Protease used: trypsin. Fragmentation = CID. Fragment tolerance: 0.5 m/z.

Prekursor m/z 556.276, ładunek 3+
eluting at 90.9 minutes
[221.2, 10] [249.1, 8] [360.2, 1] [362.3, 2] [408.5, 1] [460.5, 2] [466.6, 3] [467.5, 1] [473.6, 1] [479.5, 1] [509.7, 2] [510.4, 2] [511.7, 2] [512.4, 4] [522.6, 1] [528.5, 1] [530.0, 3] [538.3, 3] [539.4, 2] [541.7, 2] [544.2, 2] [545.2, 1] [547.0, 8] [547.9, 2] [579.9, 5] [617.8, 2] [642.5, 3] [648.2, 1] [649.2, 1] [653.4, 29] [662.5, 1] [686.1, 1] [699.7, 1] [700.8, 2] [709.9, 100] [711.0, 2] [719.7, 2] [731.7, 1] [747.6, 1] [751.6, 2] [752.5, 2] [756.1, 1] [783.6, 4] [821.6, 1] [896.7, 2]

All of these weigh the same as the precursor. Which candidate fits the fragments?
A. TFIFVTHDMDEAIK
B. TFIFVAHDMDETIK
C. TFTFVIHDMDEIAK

Candidate A. The number of matched b and y ions is 12 for A, 10 for B and 7 for C.

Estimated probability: 0.99
Annotation: 460.5 y4+; 579.9 y10++; 653.4 y11++ +F; 709.9 y12++ +I; 783.6 y13++ +F; 249.1 b2+ +TF; 362.3 b3+ +I; 509.7 b4+ +F; 547.0 b9++; 221.2 a2+